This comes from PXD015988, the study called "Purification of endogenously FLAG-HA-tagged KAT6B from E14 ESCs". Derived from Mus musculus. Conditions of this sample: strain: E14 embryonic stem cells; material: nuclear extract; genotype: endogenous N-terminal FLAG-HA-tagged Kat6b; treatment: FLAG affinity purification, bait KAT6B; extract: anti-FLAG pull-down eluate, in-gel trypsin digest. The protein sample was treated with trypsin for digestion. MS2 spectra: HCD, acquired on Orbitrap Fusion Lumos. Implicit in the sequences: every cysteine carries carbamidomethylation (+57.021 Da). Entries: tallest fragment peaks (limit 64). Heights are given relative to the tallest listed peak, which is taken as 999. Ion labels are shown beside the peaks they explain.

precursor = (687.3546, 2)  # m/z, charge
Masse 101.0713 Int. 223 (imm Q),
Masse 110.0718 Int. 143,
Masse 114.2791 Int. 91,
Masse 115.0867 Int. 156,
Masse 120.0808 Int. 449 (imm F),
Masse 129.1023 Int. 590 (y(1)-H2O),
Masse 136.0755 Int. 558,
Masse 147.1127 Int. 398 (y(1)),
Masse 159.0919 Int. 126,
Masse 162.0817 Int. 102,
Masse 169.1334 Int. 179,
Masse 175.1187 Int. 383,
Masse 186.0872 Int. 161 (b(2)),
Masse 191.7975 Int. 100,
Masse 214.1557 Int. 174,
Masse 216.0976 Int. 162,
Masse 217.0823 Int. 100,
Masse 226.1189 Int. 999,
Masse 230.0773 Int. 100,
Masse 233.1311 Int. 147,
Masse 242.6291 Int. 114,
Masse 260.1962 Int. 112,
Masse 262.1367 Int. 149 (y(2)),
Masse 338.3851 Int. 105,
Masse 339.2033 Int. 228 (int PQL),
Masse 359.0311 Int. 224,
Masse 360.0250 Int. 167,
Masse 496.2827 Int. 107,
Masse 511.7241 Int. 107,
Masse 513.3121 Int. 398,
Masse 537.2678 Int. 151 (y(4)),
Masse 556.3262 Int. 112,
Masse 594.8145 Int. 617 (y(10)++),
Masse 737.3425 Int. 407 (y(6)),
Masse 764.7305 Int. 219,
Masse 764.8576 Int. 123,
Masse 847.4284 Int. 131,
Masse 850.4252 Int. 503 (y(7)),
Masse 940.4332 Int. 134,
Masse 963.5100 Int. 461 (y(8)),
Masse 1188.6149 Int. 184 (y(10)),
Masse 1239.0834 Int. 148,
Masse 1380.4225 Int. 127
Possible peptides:
1. ANPQLLAEFQDK, probability 99%
Chemical formula: C61H96N16O20; Calculated monoisotopic mass: 1372.6987 Da; Mass error: -2.9 ppm; Matched intensity: 44%; Protein match: Sal-like protein 4 (Sall4, Q8BX22); Taxon: Mus musculus; Neutral mass: 1372.695 Da